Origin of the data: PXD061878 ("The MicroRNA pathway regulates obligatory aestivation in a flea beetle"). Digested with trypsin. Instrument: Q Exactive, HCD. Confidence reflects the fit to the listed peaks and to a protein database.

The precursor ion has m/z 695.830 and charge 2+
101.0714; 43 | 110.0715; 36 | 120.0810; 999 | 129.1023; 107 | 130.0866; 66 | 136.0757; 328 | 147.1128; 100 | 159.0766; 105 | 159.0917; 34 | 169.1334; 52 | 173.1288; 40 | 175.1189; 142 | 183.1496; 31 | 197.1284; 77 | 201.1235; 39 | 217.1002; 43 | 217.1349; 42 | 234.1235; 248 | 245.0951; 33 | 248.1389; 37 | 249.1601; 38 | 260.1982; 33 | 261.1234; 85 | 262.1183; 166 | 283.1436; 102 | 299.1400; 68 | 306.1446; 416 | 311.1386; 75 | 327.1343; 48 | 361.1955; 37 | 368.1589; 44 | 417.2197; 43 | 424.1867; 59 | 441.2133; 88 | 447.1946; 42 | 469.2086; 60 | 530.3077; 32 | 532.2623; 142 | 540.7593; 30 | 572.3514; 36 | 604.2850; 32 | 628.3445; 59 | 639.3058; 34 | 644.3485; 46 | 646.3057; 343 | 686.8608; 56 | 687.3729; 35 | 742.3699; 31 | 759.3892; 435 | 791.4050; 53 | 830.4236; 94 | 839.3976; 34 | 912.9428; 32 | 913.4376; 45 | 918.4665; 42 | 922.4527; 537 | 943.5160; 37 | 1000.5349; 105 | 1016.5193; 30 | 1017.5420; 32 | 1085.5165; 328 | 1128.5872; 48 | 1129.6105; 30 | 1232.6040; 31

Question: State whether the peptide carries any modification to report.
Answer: No, there is none to report.

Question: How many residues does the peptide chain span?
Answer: Its length is 11 residues.

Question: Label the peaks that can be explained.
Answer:
mz,ion
120.0810,F immonium
136.0757,Y immonium
159.0766,b2
159.0917,W immonium
175.1189,y1
283.1436,int. FY-CO
299.1400,int. YY-CO
306.1446,b3
311.1386,int. FY
327.1343,int. YY
361.1955,y2
368.1589,int. GFY
441.2133,a4
469.2086,b4
532.2623,y4
646.3057,y5
742.3699,y6-NH3
759.3892,y6
922.4527,y7
1085.5165,y8

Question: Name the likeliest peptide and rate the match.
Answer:
  TGFYYLNGNWR (firm)